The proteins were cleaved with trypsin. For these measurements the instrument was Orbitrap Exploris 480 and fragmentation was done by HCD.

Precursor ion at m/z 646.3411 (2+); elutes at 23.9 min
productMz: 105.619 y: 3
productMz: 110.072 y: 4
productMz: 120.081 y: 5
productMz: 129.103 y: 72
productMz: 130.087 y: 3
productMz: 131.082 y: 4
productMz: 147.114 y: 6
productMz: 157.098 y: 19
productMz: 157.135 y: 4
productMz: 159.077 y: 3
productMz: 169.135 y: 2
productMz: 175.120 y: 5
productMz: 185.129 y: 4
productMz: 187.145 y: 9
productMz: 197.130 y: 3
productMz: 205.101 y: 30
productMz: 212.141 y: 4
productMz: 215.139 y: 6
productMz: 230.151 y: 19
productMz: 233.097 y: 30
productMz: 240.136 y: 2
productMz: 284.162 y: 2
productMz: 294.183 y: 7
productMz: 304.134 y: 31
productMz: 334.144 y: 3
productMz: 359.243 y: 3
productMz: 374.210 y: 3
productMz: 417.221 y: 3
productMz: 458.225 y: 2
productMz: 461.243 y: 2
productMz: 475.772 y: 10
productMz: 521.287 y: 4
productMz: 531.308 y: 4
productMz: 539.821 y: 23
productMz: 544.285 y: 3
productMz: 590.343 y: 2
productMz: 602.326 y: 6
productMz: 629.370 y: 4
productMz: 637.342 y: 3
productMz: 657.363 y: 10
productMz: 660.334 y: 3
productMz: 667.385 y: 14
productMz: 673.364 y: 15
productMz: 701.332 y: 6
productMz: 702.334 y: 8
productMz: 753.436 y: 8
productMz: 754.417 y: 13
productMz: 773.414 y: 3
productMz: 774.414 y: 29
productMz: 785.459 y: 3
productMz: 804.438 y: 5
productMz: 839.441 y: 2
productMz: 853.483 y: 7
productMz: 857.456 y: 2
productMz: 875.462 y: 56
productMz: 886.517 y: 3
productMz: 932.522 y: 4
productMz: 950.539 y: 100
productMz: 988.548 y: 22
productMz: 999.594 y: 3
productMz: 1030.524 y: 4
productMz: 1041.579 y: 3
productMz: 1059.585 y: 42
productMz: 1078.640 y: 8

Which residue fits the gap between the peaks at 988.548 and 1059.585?
The match is alanine (A): gap 71.037, residue mass 71.037.

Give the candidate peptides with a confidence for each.
TMALTTANEALR - very high

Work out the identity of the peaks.
| m/z | ion |
|---|---|
| 175.120 | y1 |
| 359.243 | y3 |
| 602.326 | y5 |
| 673.364 | y6 |
| 774.414 | y7 |
| 875.462 | y8 |
| 988.548 | y9 |
| 1059.585 | y10 |
| 233.097 | b2 |
| 304.134 | b3 |
| 417.221 | b4 |
| 857.456 | y8-H2O |
| 1041.579 | y10-H2O |
| 521.287 | y10-H2O++ |
| 205.101 | a2 |
Another precursor seems to contribute: ITKPVSPYIFK, 2+, precursor 646.89. Ions: y1 147.114, b2 215.139, y2 294.183, y5 667.385, y6 754.417, y7 853.483, y8 950.539, b9 999.594, y9 1078.640